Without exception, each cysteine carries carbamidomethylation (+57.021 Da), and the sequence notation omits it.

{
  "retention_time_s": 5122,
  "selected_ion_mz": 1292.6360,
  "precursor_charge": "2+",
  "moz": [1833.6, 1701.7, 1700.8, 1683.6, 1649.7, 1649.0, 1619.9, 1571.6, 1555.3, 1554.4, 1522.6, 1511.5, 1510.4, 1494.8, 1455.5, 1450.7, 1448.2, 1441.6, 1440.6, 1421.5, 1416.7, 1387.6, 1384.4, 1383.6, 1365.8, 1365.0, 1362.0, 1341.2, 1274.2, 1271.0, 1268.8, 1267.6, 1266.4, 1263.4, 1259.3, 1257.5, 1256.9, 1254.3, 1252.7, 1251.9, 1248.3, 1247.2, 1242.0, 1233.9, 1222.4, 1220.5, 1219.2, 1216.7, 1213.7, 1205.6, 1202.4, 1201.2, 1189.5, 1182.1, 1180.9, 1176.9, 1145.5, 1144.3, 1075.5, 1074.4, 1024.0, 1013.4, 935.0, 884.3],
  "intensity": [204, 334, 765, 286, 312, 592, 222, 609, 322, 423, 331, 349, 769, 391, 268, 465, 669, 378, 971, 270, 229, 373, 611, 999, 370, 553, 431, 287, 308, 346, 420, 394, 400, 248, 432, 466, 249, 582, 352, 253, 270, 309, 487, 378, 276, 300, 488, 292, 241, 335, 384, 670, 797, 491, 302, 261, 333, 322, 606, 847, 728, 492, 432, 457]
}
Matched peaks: 1074.4 y9+, 1383.6 y12+ +PVI, 1440.6 y13+ +G, 1144.3 b10+, 1075.5 y9+ iso1, 1384.4 y12+ iso1, 1441.6 y13+ iso1
Suggested sequence: QKPDGVFQEDGPVIHQEMIGGFR
Certainty: 0.90
Mods: none
Calculated monoisotopic mass: 2583.2540 Da
Bond coverage: 3 of 22
Residues the ladder does not order: Q1-D10, P12-I14, H15-R23

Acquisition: Digestion: trypsin. The technique used to fragment the peptides was CID. Expect fragment mass errors of up to 0.5 m/z.